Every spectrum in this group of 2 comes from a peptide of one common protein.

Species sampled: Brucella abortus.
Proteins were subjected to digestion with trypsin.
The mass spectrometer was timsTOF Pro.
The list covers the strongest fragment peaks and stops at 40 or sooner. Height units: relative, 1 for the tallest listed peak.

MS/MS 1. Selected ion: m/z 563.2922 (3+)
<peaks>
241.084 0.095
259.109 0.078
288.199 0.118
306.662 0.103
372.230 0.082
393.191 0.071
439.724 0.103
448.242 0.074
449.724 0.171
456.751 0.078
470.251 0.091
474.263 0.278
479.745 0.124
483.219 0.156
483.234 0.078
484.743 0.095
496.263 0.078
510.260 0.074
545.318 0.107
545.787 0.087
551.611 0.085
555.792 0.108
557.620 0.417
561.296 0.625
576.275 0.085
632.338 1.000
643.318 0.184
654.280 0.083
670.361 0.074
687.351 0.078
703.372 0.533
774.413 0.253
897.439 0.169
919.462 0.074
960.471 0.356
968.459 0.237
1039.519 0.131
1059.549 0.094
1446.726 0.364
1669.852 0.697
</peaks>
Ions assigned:
| m/z | ion |
|---|---|
| 288.199 | y2 +LR |
| 474.263 | y4 +GE |
| 561.296 | y5 +S |
| 632.338 | y6 +A |
| 703.372 | y7 +A |
| 774.413 | y8 +A |
| 960.471 | y10 +GE |
| 1059.549 | y11 +V |
| 1446.726 | y15 |
| 643.318 | y13-NH3(2+) |
| 483.219 | b5-H2O |
| 897.439 | b9-NH3 |
| 968.459 | b10-NH3 |
| 484.743 | b10-NH3(2+) |
| 1039.519 | b11-NH3 |
| 557.620 | precursor-NH3(3+) |
Putative peptide: QLSGDKVGEAAASGELR - 99%

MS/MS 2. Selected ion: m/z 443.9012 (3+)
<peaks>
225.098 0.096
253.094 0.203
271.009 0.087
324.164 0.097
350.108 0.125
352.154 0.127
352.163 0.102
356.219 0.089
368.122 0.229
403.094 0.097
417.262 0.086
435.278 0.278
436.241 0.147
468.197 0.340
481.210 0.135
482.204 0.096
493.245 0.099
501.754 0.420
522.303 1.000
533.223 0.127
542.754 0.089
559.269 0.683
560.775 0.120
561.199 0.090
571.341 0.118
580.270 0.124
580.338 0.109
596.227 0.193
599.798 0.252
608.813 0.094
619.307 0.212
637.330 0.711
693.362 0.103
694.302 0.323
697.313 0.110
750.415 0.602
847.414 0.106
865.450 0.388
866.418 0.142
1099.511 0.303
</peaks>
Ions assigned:
| m/z | ion |
|---|---|
| 435.278 | y3 +FIR |
| 522.303 | y4 +S |
| 637.330 | y5 +D |
| 750.415 | y6 +L |
| 865.450 | y7 +D |
| 501.754 | y8(2+) +H |
| 559.269 | y9(2+) +D |
| 608.813 | y10(2+) +V |
| 580.270 | b5 |
| 693.362 | b6 +L |
| 417.262 | y3-H2O |
| 847.414 | y7-H2O |
| 493.245 | y8-NH3(2+) |
| 1099.511 | y9-H2O |
| 599.798 | y10-H2O(2+) |
| 225.098 | internal DH-CO |
| 253.094 | internal DH |
| 352.163 | internal VDH |
| 368.122 | internal DHD |
Putative peptide: LVDHDLDSFIR - 99%

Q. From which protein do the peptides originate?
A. 30S ribosomal protein S1 (rpsA, Q57FY6).

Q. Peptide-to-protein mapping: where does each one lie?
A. QLSGDKVGEAAASGELR (441-457), LVDHDLDSFIR (478-488).

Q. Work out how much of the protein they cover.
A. A total of 28 of 566 residues (5%).